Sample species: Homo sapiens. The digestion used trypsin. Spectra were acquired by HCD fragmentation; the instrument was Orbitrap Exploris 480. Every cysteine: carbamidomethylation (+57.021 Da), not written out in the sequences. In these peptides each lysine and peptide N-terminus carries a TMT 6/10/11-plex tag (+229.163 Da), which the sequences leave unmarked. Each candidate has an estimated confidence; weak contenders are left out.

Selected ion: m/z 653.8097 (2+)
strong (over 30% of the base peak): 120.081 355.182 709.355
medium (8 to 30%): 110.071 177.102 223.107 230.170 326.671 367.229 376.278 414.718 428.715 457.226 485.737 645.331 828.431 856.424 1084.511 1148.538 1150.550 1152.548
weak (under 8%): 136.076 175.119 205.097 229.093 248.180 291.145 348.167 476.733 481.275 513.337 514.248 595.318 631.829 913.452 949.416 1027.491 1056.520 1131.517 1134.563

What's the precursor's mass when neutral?
Subtract 1.00728 from the m/z and multiply the result by 2: 1305.605 Da.

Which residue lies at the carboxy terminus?
Glycine, i.e. G.

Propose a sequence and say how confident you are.
HGGGGGGFGGGGFG, 99%

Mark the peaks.
223.107 -> y2 | 367.229 -> b1 | 481.275 -> b3 | 595.318 -> b5 | 709.355 -> b7 | 355.182 -> b7^2 | 856.424 -> b8 | 428.715 -> b8^2 | 913.452 -> b9 | 457.226 -> b9^2 | 485.737 -> b10^2 | 1027.491 -> b11 | 514.248 -> b11^2 | 1084.511 -> b12 | 205.097 -> y2-H2O | 476.733 -> b10-H2O^2 | 828.431 -> a8 | 1056.520 -> a12 | 229.093 -> int. GGGG | 110.071 -> immonium H | 120.081 -> immonium F | 230.170 -> whole tag

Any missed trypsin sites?
It has none.

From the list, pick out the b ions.
b1, b3, b5, b7, b8, b9, b10, b11 and b12.